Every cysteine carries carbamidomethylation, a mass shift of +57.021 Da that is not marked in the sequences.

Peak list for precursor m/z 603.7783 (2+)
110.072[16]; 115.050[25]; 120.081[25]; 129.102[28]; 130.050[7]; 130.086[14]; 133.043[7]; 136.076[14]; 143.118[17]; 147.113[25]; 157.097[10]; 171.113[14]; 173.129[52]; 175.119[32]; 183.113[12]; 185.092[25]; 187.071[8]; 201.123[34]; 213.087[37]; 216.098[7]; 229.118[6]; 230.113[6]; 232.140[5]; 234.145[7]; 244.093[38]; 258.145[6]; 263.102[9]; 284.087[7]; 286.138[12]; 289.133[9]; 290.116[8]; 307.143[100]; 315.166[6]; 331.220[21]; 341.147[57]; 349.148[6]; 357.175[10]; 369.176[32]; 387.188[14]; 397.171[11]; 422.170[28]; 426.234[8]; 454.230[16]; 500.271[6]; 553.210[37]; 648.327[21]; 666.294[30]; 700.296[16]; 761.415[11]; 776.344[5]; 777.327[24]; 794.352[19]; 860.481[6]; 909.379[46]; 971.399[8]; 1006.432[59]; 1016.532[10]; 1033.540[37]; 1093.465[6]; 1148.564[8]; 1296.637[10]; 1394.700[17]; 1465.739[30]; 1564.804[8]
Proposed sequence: ISPDQLMDCK
Certainty: 0.99
Calculated monoisotopic mass: 1205.5420 Da; Share of listed intensity explained: 61%; Bonds covered: 9 of 9; Observed mass: 1205.542 Da; Specificity: one end was not made by the enzyme
Explained peaks: y1-H2O (129.102) | y1-NH3 (130.086) | C(cam) immonium (133.043) | y1 (147.113) | int SP-CO (157.097) | a2 (173.129) | b2-H2O (183.113) | int SP (185.092) | b2 (201.123) | int PD (213.087) | int DQ-CO (216.098) | int DQ (244.093) | y2-H2O (289.133) | y2-NH3 (290.116) | y2 (307.143) | int PDQ (341.147) | int DQL (357.175) | y3 (422.170) | int PDQL (454.230) | y4 (553.210) | y5 (666.294) | int PDQLMD (700.296) | y6-H2O (776.344) | y6-NH3 (777.327) | y6 (794.352) | y7 (909.379) | y8 (1006.432) | y9 (1093.465)

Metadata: Species in the dataset: Spodoptera frugiperda and Trichoplusia ni. Experimental condition: strain: Sf21; material: cells; extract: tryptic peptides, high pH reversed-phase prefractionated; method: MaxQuant Andromeda peak list, HCD FTMS. Enzyme used for proteolysis: trypsin. Multiply charged fragments may be listed at their singly charged m/z, since the data were charge-deconvoluted.